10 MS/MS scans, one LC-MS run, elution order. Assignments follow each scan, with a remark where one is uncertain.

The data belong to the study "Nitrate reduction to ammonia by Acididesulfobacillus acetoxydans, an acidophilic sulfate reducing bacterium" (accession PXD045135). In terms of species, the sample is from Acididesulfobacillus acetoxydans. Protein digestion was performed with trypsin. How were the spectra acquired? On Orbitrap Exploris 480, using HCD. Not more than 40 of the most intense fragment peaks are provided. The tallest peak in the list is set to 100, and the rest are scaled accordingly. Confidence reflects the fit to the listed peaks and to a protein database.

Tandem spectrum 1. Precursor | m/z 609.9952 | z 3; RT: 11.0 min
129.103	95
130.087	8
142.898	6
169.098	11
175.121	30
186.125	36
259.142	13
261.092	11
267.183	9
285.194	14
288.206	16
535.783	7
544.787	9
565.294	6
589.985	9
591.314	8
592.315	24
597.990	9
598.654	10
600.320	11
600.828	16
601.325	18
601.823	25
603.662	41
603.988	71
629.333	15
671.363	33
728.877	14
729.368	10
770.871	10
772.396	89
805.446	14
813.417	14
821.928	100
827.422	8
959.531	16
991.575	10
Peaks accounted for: 175.121: y1 | 288.206: y2 | 629.333: y5 | 671.363: y11 2+ | 728.877: y12 2+ | 772.396: y13 2+ | 821.928: y14 2+ | 186.125: b2 | 285.194: b3 | 600.320: b11 2+ | 770.871: b14 2+ | 827.422: b15 2+ | 813.417: y14-NH3 2+ | 169.098: b2-NH3 | 267.183: b3-H2O | 591.314: b11-H2O 2+ | 603.988: prec-H2O 3+
Best match: GKVSDGLREKEPDEIR
Estimated confidence: 90%
Precursor error: +8.3 ppm
Intensity explained: 58%
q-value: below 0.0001
Species: Acididesulfobacillus acetoxydans
Order not shown by the fragments: G1-K2, G6-E11, P12-E14

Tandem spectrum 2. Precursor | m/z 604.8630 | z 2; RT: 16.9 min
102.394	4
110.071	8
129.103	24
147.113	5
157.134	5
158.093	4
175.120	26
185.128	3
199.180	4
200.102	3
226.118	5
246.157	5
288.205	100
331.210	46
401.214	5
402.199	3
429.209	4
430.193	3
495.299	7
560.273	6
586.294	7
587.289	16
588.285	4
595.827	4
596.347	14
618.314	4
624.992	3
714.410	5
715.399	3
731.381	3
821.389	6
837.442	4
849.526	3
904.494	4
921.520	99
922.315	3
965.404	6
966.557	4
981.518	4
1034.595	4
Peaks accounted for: 175.120: y1 | 288.205: y2 | 714.410: y6 | 226.118: b2 | 495.299: b4 | 921.520: b8 | 1034.595: b9 | 158.093: y1-NH3 | 966.557: y8-NH3 | 904.494: b8-NH3 | 596.347: prec-NH3 2+
Best match: PQIRPITDLR
Estimated confidence: 90%
Precursor error: +6.4 ppm
Intensity explained: 58%
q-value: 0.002
Species: Acididesulfobacillus acetoxydans
Order not shown by the fragments: P1-Q2, I3-R4, P5-D8

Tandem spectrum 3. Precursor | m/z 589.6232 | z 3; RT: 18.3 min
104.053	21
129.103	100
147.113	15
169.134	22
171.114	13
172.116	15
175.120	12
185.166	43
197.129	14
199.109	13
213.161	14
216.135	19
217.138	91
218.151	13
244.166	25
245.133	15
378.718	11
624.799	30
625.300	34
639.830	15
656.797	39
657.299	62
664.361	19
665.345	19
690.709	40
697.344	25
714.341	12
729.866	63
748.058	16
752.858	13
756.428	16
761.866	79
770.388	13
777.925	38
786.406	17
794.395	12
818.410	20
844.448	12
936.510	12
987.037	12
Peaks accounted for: 175.120: y1 | 639.830: y10 2+ | 697.344: y11 2+ | 761.866: y12 2+ | 818.410: y13 2+ | 245.133: b2 | 665.345: y11-CH4SO 2+ | 729.866: y12-CH4SO 2+ | 752.858: y12-H2O 2+ | 786.406: y13-CH4SO 2+ | 217.138: a2 | 104.053: Imm-M
Best match: MIEDVLKDSEERM[Oxidation]R
Estimated confidence: 90%
Precursor error: +7.9 ppm
Intensity explained: 36%
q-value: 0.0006
Species: Acididesulfobacillus acetoxydans
Order not shown by the fragments: V5-M13

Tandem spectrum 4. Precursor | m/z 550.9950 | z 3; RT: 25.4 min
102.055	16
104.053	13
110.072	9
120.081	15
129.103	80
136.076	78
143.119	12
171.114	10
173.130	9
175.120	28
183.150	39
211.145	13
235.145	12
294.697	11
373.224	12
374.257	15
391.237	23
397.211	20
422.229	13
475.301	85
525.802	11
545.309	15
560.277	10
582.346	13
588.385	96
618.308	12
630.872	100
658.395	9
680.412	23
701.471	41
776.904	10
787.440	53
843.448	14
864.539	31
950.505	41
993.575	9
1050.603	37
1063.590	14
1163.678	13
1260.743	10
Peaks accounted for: 175.120: y1 | 374.257: y3 | 475.301: y4 | 588.385: y5 | 294.697: y5 2+ | 701.471: y6 | 864.539: y7 | 993.575: y8 | 1050.603: y9 | 525.802: y9 2+ | 1163.678: y10 | 582.346: y10 2+ | 1260.743: y11 | 630.872: y11 2+ | 680.412: y12 2+ | 391.237: b3 | 658.395: b6 | 787.440: b7 | 950.505: b8 | 1063.590: b9 | 373.224: b3-H2O | 143.119: int(LG-CO) | 171.114: int(LG) | 183.150: int(PL-CO) | 211.145: int(PL) | 397.211: int(PLGE) | 560.277: int(PLGEY) | 102.055: Imm-E | 136.076: Imm-Y
Best match: KYVPLGEYLLTAKR
Estimated confidence: 99%
Precursor error: +7.7 ppm
Intensity explained: 81%
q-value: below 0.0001
Species: Acididesulfobacillus acetoxydans
Order not shown by the fragments: K1-Y2, A12-K13

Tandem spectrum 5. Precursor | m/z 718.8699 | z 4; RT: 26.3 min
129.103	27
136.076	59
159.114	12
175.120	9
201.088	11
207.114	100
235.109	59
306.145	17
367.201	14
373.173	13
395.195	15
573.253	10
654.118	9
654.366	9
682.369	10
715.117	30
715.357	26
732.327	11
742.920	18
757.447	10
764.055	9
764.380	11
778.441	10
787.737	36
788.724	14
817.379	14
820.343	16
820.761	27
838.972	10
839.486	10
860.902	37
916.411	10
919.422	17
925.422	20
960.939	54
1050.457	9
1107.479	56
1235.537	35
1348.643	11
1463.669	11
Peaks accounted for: 175.120: y1 | 742.920: y14 2+ | 778.441: y15 2+ | 764.055: y21 3+ | 787.737: y22 3+ | 820.761: y23 3+ | 395.195: b4-H2O
Best match: EPSVVAMDMDNKAPLAVGDKAKEMIGR
Estimated confidence: 90%
Precursor error: +7.4 ppm
Intensity explained: 14%
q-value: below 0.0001
Species: Acididesulfobacillus acetoxydans
Order not shown by the fragments: E1-V4, M7-K12, P14-G26

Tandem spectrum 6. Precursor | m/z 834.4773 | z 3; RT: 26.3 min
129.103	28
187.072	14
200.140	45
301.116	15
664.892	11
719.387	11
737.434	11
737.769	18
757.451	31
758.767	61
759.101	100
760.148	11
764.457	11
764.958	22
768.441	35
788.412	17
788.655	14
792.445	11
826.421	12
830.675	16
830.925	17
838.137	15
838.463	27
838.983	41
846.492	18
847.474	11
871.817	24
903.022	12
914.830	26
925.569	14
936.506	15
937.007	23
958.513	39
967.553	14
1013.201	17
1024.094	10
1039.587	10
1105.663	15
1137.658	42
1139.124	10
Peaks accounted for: 925.569: y9 | 847.474: y15 2+ | 1039.587: y19 2+ | 1137.658: y21 2+ | 758.767: y21 3+ | 838.463: y15-H2O 2+ | 200.140: a2 | 759.101: y21 3+ 13C
Best match: NIPVGTLLHNIEM[Oxidation]KPGKGAQLVR
Estimated confidence: 60%

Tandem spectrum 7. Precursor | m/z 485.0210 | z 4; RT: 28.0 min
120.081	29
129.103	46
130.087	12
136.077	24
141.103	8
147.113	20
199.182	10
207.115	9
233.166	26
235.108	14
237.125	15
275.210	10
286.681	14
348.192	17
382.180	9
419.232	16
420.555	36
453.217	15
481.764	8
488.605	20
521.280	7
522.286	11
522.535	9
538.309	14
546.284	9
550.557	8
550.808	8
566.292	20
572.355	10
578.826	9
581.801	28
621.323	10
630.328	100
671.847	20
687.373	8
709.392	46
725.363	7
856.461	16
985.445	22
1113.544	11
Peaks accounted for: 572.355: y5 | 286.681: y5 2+ | 687.373: y6 | 237.125: a2 | 120.081: Imm-F | 136.077: Imm-Y
Best match: TYQEQVFKILDPAKTR
Estimated confidence: 60%

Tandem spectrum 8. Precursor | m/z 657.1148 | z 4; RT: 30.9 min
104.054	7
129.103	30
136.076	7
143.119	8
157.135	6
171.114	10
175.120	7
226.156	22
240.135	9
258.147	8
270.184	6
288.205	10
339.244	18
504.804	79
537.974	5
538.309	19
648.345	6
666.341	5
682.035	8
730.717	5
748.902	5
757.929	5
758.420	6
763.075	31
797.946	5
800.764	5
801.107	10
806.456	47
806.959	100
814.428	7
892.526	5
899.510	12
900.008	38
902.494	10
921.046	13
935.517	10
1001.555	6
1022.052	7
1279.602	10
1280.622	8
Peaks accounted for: 175.120: y1 | 288.205: y2 | 504.804: y9 2+ | 748.902: y13 2+ | 1022.052: y18 2+ | 730.717: y19 3+ | 763.075: y20 3+ | 800.764: y21 3+ | 226.156: b2 | 339.244: b3 | 1001.555: b9 | 104.054: Imm-M | 136.076: Imm-Y
Best match: PKIPFGPTYKEMLDPGRIAPEIR
Estimated confidence: 90%
Precursor error: +5.8 ppm
Intensity explained: 34%
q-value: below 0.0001
Species: Acididesulfobacillus acetoxydans
Order not shown by the fragments: P1-K2, G6-Y9, E11-D14, P15-E21

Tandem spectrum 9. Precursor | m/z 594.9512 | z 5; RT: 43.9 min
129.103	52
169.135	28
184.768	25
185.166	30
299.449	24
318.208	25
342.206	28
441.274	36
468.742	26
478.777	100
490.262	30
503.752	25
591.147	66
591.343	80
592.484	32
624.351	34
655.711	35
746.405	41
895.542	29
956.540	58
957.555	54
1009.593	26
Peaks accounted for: 746.405: y7 | 956.540: y9 | 478.777: y9 2+ | 342.206: b3 | 441.274: b4 | 129.103: y1-H2O | 185.166: a2 | 591.343: prec-H2O 5+
Best match: IVEVPVGEALIGRVVNALGQPIDGKGEIK
Estimated confidence: 60%

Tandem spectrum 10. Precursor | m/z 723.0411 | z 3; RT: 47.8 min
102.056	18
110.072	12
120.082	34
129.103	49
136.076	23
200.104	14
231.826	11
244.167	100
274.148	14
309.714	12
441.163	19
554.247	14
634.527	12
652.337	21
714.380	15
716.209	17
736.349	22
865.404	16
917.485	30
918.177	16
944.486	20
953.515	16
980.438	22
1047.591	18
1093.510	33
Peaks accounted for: 244.167: y2 | 736.349: y6 | 865.404: y7 | 980.438: y8 | 1093.510: y9 | 200.104: b2 | 129.103: y1-H2O | 441.163: b4-NH3 | 554.247: b5-NH3 | 652.337: b6-H2O | 944.486: b8-NH3 | 102.056: Imm-E | 120.082: Imm-F | 136.076: Imm-Y
Best match: QAEELVKYILDEFETDPK
Estimated confidence: 90%
Precursor error: +13.0 ppm
Intensity explained: 70%
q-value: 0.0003
Species: Acididesulfobacillus acetoxydans
Order not shown by the fragments: Q1-A2, E3-I9, F13-D16, P17-K18